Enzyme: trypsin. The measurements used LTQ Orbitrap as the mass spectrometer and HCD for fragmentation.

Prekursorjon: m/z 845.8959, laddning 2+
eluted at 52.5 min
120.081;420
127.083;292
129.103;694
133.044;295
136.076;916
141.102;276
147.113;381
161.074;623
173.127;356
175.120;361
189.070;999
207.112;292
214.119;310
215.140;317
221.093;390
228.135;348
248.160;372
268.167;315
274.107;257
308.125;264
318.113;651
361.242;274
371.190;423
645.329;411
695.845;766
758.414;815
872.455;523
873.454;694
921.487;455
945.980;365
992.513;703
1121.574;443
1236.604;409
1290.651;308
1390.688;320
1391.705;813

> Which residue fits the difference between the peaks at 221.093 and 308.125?
The gap equals 87.032 and corresponds to serine (S), which has a residue mass of 87.032.

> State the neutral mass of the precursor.
1689.777 Da, which is the difference m/z − 1.00728 multiplied by 2.

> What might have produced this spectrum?
YGSFDEAYLDLANGR (near certain)

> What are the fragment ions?
120.081 = immonium F | 136.076 = immonium Y | 175.120 = y1 | 221.093 = b2 | 308.125 = b3 | 645.329 = y6 | 758.414 = y7 | 921.487 = y8 | 992.513 = y9 | 1121.574 = y10 | 1236.604 = y11

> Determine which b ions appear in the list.
b2 and b3.

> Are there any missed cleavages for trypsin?
No missed sites.